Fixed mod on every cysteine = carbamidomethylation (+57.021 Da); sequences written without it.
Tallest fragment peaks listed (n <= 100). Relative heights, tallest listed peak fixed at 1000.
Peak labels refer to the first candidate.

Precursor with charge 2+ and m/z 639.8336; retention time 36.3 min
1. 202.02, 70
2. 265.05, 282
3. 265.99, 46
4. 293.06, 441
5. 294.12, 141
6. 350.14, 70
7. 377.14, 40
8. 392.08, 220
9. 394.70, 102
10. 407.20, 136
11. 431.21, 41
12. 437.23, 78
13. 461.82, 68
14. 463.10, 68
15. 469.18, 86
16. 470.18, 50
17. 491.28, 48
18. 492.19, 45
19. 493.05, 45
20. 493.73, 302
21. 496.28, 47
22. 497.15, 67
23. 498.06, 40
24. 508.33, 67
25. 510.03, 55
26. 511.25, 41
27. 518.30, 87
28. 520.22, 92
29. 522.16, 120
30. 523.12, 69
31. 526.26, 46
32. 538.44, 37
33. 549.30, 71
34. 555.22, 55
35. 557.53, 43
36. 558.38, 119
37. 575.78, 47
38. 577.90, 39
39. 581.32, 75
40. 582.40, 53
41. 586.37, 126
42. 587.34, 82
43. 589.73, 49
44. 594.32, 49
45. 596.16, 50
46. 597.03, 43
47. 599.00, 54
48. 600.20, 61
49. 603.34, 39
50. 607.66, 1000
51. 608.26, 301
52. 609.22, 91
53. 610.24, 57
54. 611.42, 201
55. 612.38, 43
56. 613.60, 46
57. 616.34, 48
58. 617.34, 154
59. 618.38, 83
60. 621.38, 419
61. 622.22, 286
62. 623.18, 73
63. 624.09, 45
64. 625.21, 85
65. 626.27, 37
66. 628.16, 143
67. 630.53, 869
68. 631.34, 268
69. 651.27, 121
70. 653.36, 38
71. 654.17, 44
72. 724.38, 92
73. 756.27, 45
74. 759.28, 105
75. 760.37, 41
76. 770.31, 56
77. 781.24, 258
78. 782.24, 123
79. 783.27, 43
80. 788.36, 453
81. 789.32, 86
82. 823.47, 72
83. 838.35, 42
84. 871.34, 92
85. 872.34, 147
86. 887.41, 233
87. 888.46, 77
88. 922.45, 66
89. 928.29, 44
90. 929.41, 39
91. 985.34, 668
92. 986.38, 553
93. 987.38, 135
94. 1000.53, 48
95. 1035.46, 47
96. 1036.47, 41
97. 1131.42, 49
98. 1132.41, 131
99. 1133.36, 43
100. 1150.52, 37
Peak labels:
407.20 → y3
520.22 → y4
651.27 → y5
788.36 → y6
394.70 → y6²⁺
887.41 → y7
493.73 → y8²⁺
558.38 → y9²⁺
293.06 → b2
392.08 → b3
491.28 → b4
628.16 → b5
759.28 → b6
872.34 → b7
985.34 → b8
1132.41 → b9
265.05 → a2
463.10 → a4
630.53 → precursor-H2O²⁺
760.37 → b6 13C
789.32 → y6 13C
888.46 → y7 13C
1133.36 → b9 13C
Call: YEVVHMLLM(ox)K 99%
Mods: oxidation on M9
Monoisotopic mass: 1277.6512 Da
Precursor mass error: +1.1 ppm
Intensity explained: 39%
Bond coverage: 9 of 9
Neutral mass: 1277.653 Da

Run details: The sample: run type: standard; material: synthetic tryptic peptide pool. Instrument = Orbitrap Fusion ETD; fragmentation = CID. Expect fragment mass errors of up to 0.5 m/z. Material: synthetic peptides.